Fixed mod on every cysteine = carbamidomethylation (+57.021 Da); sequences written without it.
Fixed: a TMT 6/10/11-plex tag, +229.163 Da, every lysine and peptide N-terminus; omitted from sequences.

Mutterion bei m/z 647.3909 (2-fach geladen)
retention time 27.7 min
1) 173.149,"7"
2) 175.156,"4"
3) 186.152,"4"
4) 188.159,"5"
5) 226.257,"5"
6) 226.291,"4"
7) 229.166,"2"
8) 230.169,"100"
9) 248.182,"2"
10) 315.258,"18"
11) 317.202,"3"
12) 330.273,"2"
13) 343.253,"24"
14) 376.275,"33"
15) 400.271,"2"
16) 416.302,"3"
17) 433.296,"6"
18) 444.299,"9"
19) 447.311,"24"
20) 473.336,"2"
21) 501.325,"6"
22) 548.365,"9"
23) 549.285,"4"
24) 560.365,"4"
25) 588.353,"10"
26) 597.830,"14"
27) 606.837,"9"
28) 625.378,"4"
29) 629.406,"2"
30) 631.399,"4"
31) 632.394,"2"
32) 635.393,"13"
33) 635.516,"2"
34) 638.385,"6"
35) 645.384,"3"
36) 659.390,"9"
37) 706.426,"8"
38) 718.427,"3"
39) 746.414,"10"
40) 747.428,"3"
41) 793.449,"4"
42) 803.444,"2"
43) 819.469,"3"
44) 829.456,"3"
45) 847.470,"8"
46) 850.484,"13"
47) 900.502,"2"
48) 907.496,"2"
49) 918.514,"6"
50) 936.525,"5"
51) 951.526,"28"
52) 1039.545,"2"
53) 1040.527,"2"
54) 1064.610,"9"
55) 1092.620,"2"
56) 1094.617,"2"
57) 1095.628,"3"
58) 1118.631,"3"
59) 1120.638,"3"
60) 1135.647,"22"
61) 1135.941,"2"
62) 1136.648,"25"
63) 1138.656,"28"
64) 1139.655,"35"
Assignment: LTGSASTAK [confident]
Modifications: only the fixed ones
Elemental formula: C50[13C]8H102N12[15N]2O18
Monoisotopic mass: 1292.7706 Da
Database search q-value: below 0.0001
Source protein: DNA ligase 1 (LIG1, P18858)
Location: 414-422
Residues the ladder does not order: none
Interpreted peaks:
1) 173.149,"7" none
2) 175.156,"4" none
3) 186.152,"4" none
4) 188.159,"5" none
5) 226.257,"5" none
6) 226.291,"4" none
7) 229.166,"2" none
8) 230.169,"100" cleaved tag
9) 248.182,"2" none
10) 315.258,"18" a1
11) 317.202,"3" none
12) 330.273,"2" none
13) 343.253,"24" b1
14) 376.275,"33" y1
15) 400.271,"2" none
16) 416.302,"3" a2
17) 433.296,"6" none
18) 444.299,"9" b2
19) 447.311,"24" y2
20) 473.336,"2" none
21) 501.325,"6" b3
22) 548.365,"9" y3
23) 549.285,"4" none
24) 560.365,"4" none
25) 588.353,"10" b4
26) 597.830,"14" none
27) 606.837,"9" none
28) 625.378,"4" none
29) 629.406,"2" none
30) 631.399,"4" a5
31) 632.394,"2" none
32) 635.393,"13" y4
33) 635.516,"2" none
34) 638.385,"6" precursor-H2O²⁺
35) 645.384,"3" none
36) 659.390,"9" b5
37) 706.426,"8" y5
38) 718.427,"3" a6
39) 746.414,"10" b6
40) 747.428,"3" none
41) 793.449,"4" y6
42) 803.444,"2" none
43) 819.469,"3" a7
44) 829.456,"3" b7-H2O
45) 847.470,"8" b7
46) 850.484,"13" y7
47) 900.502,"2" b8-H2O
48) 907.496,"2" none
49) 918.514,"6" b8
50) 936.525,"5" none
51) 951.526,"28" y8
52) 1039.545,"2" none
53) 1040.527,"2" none
54) 1064.610,"9" none
55) 1092.620,"2" none
56) 1094.617,"2" none
57) 1095.628,"3" none
58) 1118.631,"3" none
59) 1120.638,"3" none
60) 1135.647,"22" none
61) 1135.941,"2" none
62) 1136.648,"25" none
63) 1138.656,"28" none
64) 1139.655,"35" none

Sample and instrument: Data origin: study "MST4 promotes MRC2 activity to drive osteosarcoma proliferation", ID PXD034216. Biological source: Homo sapiens. Recorded for this sample: strain: SaOS-2; material: osteosarcoma cells; tmt mix: MST4 overexpression and empty vector control, three replicates each. Protease: trypsin. Acquisition: HCD on Orbitrap Fusion.